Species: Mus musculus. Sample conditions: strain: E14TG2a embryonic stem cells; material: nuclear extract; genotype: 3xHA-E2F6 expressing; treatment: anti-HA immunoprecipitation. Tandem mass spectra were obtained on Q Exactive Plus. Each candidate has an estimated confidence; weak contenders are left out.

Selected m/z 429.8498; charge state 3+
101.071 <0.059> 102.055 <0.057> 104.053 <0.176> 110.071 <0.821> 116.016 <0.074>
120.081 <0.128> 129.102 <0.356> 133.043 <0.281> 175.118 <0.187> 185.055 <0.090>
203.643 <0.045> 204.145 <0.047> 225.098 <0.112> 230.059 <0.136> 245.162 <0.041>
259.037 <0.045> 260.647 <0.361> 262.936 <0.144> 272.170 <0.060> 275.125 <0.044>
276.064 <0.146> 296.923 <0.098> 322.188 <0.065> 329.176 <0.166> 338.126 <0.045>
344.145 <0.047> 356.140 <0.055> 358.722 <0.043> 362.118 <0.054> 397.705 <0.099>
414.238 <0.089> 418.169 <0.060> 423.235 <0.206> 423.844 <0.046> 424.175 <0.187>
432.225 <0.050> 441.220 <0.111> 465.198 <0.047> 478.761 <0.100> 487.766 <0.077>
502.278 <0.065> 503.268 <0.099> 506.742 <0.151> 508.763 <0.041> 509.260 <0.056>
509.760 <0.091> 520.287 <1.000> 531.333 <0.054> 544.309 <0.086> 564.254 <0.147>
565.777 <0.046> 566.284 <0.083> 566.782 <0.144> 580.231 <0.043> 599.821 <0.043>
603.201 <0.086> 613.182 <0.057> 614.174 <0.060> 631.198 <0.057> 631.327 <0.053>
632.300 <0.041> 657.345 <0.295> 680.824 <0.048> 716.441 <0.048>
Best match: C[Carbamidomethyl]DMSHHPTFR
Posterior probability: 99%
Elemental formula: C53H78N18O16S2 | Calculated monoisotopic mass: 1286.5285 Da | Protein: Lethal(3)malignant brain tumor-like protein 2 (L3mbtl2, P59178) | Measured neutral mass: 1286.528 Da
Peak assignments: Imm-M at 104.053, Imm-H at 110.071, Imm-F at 120.081, a_1 at 133.043, y_1 at 175.118, internal-SH at 225.098, y_4++ at 260.647, internal-HH at 275.125, b_2 at 276.064, y_2 at 322.188, y_5++ at 329.176, internal-MSH-H2O at 338.126, internal-MSH at 356.140, y_6++ at 397.705, y_3 at 423.235, prec-H2O+++ at 423.844, prec-NH3+++ at 424.175, y_7++ at 441.220, y_4-H2O at 502.278, y_8++ at 506.742, y_4 at 520.287, y_9++ at 564.254, a_5 at 603.201, b_5-H2O at 613.182, b_5 at 631.198, y_5 at 657.345